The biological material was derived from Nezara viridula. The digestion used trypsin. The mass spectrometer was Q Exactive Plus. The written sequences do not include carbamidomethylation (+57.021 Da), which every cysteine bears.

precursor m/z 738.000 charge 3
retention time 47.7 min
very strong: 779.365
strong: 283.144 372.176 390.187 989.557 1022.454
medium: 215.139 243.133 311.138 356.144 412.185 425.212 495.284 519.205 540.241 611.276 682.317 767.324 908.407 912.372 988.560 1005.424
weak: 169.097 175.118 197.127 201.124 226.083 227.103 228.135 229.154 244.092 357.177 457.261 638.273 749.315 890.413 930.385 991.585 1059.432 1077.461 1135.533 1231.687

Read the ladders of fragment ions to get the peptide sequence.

The precursor's neutral mass is 2210.978 Da, given m/z 738.000 and charge 3+.

y ions read from the C-terminal end; the starting point is water plus a proton (19.018):
y1 175.118: +156.100 = R
y3 425.212: +250.094 = a gap, perhaps S + Y
y4 540.241: +115.029 = D
y5 611.276: +71.035 = A
y6 682.317: +71.041 = A
y7 779.365: +97.048 = P
y8 908.407: +129.042 = E
y9 1022.454: +114.047 = N
y10 1135.533: +113.079 = L/I
MH+ - last y ion: 1076.45 = a stretch of undetermined residues

b fragments, read from the N-terminus, starting with one proton (1.007):
b2 311.138: +310.131 = a gap, perhaps F + Y
b3 412.185: +101.047 = T
b(n) 767.324: +355.139 = a stretch of undetermined residues
b(n) 930.385: +163.061 = Y
b(n) 1077.461: +147.076 = F

Partial sequence: [310.131 Da]T[355.139 Da]YFLNEPAAD[250.094 Da]R. L = Leu or Ile.

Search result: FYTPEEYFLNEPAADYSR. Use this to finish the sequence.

FY weighs 310.132, for the gap of 310.131.
PEE weighs 355.138, for the gap of 355.139.
YS weighs 250.095, for the gap of 250.094.
Total: 2210.980 Da calculated, 2210.978 Da from the precursor.

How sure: near certain
Annotation:
m/z 169.097: int PA
m/z 175.118: y1
m/z 226.083: int NE-H2O
m/z 227.103: int PE
m/z 228.135: int LN
m/z 244.092: int NE
m/z 283.144: a2
m/z 311.138: b2
m/z 356.144: int PEE
m/z 357.177: int LNE
m/z 390.187: y7++
m/z 412.185: b3
m/z 425.212: y3
m/z 519.205: int PEEY
m/z 540.241: y4
m/z 611.276: y5
m/z 682.317: y6
m/z 749.315: b6-H2O
m/z 767.324: b6
m/z 779.365: y7
m/z 908.407: y8
m/z 912.372: b7-H2O
m/z 930.385: b7
m/z 1005.424: y9-NH3
m/z 1022.454: y9
m/z 1059.432: b8-H2O
m/z 1077.461: b8
m/z 1135.533: y10